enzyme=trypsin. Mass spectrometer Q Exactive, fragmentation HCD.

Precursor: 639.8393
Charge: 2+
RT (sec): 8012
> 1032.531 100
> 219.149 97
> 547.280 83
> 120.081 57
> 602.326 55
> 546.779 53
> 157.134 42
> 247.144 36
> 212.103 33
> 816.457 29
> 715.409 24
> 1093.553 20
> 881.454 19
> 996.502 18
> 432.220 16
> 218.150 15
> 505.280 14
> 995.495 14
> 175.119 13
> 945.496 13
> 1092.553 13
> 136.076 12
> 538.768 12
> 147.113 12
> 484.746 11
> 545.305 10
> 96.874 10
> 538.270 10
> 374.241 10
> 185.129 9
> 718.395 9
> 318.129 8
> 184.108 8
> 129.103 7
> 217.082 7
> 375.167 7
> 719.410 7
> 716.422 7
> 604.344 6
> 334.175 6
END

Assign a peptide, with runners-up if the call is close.
FVSETLGLAADR
ID confidence: 0.99
Competing matches: -

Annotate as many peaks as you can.
y10 = 1032.531; a2 = 219.149; imm. F = 120.081; y6 = 602.326; b2 = 247.144; y8 = 816.457; y7 = 715.409; y4 = 432.220; y1 = 175.119; y9 = 945.496; y5 = 545.305; internal SET = 318.129; internal SE = 217.082; b3 = 334.175
Probably mixed in: AIPNYNVMGVAK (2+), giving y1 = 147.113; b2 = 185.129; y2 = 218.150; y4 = 374.241; y5 = 505.280; y6 = 604.344; y7 = 718.395; y8 = 881.454; y9 = 995.495; y10 = 1092.553